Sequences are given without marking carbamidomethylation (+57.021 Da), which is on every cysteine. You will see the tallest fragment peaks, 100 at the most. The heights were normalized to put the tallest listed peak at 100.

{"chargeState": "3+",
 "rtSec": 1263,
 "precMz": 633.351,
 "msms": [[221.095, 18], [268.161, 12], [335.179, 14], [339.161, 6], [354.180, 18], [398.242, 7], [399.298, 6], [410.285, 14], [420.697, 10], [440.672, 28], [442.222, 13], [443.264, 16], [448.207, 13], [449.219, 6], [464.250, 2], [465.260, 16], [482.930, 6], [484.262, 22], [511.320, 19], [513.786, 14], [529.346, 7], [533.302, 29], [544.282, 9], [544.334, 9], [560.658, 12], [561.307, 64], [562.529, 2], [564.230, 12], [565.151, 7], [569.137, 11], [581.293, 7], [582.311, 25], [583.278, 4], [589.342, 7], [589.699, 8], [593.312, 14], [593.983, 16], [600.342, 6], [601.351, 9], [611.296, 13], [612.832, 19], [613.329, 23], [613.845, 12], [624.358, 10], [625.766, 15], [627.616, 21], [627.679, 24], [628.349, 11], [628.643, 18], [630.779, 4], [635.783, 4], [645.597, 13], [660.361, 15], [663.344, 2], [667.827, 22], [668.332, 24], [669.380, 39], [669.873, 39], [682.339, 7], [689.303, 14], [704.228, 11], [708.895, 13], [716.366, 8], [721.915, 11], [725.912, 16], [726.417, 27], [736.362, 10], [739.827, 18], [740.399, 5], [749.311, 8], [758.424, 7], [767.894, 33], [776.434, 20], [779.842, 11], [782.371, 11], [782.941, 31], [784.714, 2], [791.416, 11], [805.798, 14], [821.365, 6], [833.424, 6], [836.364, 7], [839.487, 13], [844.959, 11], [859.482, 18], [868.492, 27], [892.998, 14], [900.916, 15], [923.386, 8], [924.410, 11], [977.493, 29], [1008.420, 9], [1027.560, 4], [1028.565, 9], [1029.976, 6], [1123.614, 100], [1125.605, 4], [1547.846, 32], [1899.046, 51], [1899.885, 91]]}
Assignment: YGINILTPPEKEPLWK (prob. 0.99)
Formula: C91H140N20O24
Calculated mass: 1897.0349 Da
Intensity explained: 31%
Cleavages seen: 9 of 15
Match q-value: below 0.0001
Taxon: Akkermansia muciniphila
Neutral mass: 1897.031 Da
Order not shown by the fragments: Y1-G2, E10-K11, E12-K16
Ions assigned: b2 = 221.095, internal-GINI = 398.242, y7 2+ = 465.260, y8 2+ = 513.786, b5-NH3 = 544.282, b5 = 561.307, internal-PPEKE = 581.293, y10 2+ = 612.832, y10 2+ isotope = 613.329, b11 2+ = 613.845, p-NH3 3+ = 627.679, y11 2+ = 669.380, y12 2+ = 725.912, y12 2+ isotope = 726.417, y13 2+ = 782.941, y14 2+ = 839.487, y15-NH3 2+ = 859.482, y9 = 1123.614, b14-H2O = 1547.846

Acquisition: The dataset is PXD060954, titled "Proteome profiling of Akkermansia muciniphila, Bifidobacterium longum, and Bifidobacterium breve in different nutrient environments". This one is from Akkermansia muciniphila ATCC BAA-835. Cleaved with trypsin. These spectra were measured on timsTOF Pro.